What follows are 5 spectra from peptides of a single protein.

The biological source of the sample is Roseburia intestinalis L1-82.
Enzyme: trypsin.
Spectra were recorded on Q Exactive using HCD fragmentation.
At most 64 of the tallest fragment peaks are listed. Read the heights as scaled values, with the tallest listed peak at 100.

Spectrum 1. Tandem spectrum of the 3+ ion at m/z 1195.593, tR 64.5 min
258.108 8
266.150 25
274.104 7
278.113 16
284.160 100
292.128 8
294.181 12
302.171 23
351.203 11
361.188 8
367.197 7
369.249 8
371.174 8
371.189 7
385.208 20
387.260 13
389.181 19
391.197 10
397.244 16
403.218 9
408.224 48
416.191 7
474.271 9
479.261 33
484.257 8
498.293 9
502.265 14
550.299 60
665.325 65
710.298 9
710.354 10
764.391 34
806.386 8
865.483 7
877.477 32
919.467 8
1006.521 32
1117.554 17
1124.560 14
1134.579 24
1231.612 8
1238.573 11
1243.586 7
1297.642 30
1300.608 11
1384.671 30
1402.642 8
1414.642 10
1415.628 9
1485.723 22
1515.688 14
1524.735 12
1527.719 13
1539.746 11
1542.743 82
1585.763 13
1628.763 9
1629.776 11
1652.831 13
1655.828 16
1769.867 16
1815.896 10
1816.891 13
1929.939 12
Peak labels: 294.181 y2, 351.203 y3, 408.224 y4, 479.261 y5, 550.299 y6, 665.325 y7, 764.391 y8, 877.477 y9, 1006.521 y10, 1134.579 y11, 1297.642 y12, 1384.671 y13, 1485.723 y14, 1542.743 y15, 1655.828 y16, 1769.867 y17, 1585.763 y30^2, 302.171 b3, 1124.560 b11, 1539.746 b15, 1652.831 b16, 1815.896 b17, 1929.939 b18, 391.197 y4-NH3, 1117.554 y11-NH3, 1524.735 y15-H2O, 284.160 b3-H2O, 397.244 b4-H2O, 498.293 b5-H2O, 258.108 int. QE, 274.104 int. TGD, 278.113 int. YN, 292.128 int. YQ, 403.218 int. STIT, 416.191 int. PGNF, 1816.891 b17+i
What it could be:
* ISTITGDAVEHPGNFLYNIGTSYQELVDAAGGFK	confident, 99%

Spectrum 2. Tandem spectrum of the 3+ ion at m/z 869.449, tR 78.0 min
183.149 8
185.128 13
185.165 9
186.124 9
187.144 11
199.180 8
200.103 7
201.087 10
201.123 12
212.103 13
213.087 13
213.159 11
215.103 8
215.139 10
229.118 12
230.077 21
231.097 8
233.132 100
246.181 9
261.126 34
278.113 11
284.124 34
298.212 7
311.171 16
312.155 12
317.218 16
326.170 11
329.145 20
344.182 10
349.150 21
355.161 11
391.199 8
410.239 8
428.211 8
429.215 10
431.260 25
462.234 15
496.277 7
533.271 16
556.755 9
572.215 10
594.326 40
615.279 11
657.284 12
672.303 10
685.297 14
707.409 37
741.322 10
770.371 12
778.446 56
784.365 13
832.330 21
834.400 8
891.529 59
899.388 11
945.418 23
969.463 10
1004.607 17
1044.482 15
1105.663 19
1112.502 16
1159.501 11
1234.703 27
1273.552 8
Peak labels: 246.181 y2, 317.218 y3, 431.260 y4, 594.326 y5, 707.409 y6, 778.446 y7, 891.529 y8, 1004.607 y9, 1105.663 y10, 1234.703 y11, 261.126 b2, 429.215 b4, 615.279 b6, 672.303 b7, 832.330 b8, 945.418 b9, 1044.482 b10, 1159.501 b11, 1273.552 b12, 233.132 a2, 185.128 int. IA, 185.165 int. IV-CO, 187.144 int. TI-CO, 201.123 int. VE-CO, 213.087 int. ET-H2O, 213.159 int. IV, 215.103 int. VD, 215.139 int. TI, 229.118 int. VE, 230.077 int. DN, 231.097 int. ET, 278.113 int. YN, 284.124 int. PAD, 298.212 int. IIA, 326.170 int. ETI-H2O, 329.145 int. VDN, 344.182 int. ETI, 349.150 int. YNA, 355.161 int. PADA, 391.199 int. IYN, 428.211 int. VDNV, 462.234 int. AIYN, 572.215 int. PADAGC[Carbamidomethyl]
What it could be:
* M[Oxidation]LPADAGC[Carbamidomethyl]IVDNVETIIAIYNAVK	confident, 99%

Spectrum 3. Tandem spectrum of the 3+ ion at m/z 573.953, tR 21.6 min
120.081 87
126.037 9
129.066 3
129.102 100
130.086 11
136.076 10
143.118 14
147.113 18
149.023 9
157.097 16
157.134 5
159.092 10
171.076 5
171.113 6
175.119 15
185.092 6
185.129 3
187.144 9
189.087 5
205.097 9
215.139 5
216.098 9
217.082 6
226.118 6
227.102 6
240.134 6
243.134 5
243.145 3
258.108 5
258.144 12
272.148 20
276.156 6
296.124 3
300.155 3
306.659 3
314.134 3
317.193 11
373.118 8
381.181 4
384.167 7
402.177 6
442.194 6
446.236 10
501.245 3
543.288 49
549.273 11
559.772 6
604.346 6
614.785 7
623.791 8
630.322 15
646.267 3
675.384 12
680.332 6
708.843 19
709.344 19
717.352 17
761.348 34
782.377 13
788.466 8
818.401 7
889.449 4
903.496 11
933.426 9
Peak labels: 147.113 y1, 276.156 y2, 549.273 y4, 761.348 y6, 381.181 y6^2, 889.449 y7, 623.791 y10^2, 680.332 y11^2, 708.843 y12^2, 782.377 y13^2, 157.097 b2, 717.352 b7, 130.086 y1-NH3, 258.144 y2-H2O, 614.785 y10-H2O^2, 129.102 a2, 143.118 int. GI-CO, 171.113 int. GI, 205.097 int. FG, 215.139 int. IE-CO, 243.134 int. IE, 243.145 int. NK, 300.155 int. GIE, 373.118 int. PDC[Carbamidomethyl], 120.081 imm(F), 709.344 y12^2+i
What it could be:
* GVFGIENNKPDC[Carbamidomethyl]IEK	confident, 99%
Probably co-isolated: KINTFALDTSSPEAAR/3 at m/z 574.30, with 175.119 y1, 317.193 y3, 446.236 y4, 543.288 y5, 604.346 b5, 630.322 y6, 675.384 b6, 788.466 b7, 818.401 y8, 903.496 b8, 933.426 y9

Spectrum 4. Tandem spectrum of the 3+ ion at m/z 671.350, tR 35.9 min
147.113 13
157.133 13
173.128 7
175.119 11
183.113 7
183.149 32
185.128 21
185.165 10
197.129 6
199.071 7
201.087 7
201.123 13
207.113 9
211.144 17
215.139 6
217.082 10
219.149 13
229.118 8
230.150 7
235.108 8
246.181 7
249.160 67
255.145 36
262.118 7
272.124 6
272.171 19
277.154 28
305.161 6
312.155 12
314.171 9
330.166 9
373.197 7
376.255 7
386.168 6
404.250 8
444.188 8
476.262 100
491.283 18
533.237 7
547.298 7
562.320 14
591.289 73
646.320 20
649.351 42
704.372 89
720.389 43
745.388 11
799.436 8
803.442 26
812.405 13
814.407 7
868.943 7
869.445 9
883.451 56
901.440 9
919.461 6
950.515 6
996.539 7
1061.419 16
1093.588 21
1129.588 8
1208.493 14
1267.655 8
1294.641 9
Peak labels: 147.113 y1, 246.181 y2, 404.250 y4, 491.283 y5, 562.320 y6, 649.351 y7, 720.389 y8, 883.451 y9, 996.539 y10, 1093.588 y11, 547.298 y11^2, 1267.655 y13, 185.128 b2, 314.171 b3, 646.320 b7, 745.388 b8, 919.461 b10, 1129.588 b12, 901.440 b10-H2O, 157.133 a2, 262.118 int. GGF, 272.124 int. AEA
What it could be:
* IAEAGGFVSSPIYASASGTVK	confident, 99%

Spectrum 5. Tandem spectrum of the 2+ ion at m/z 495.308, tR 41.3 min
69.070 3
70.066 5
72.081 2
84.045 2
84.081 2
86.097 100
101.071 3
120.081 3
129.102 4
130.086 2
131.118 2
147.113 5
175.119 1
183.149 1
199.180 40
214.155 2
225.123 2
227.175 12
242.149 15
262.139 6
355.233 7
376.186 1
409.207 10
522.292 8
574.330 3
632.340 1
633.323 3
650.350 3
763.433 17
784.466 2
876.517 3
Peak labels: 147.113 y1, 262.139 y2, 409.207 y3, 522.292 y4, 650.350 y5, 763.433 y6, 876.517 y7, 227.175 b2, 129.102 y1-H2O, 130.086 y1-NH3, 632.340 y5-H2O, 633.323 y5-NH3, 199.180 a2, 214.155 int. LQ-CO, 242.149 int. LQ, 355.233 int. ILQ, 376.186 int. IFD, 84.045 imm(Q-NH3), 84.081 imm(K-NH3), 86.097 imm(L/I), 101.071 imm(Q), 120.081 imm(F)
What it could be:
* IILQIFDK	confident, 99%

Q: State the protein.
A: Ion-translocating oxidoreductase complex subunit C (rnfC, C7GDH5).

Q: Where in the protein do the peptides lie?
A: IAEAGGFVSSPIYASASGTVK (61-81), IILQIFDK (189-196), GVFGIENNKPDCIEK (199-213), MLPADAGCIVDNVETIIAIYNAVK (254-277), ISTITGDAVEHPGNFLYNIGTSYQELVDAAGGFK (286-319).

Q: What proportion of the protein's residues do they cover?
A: Of 441 residues, they cover 102 (23%).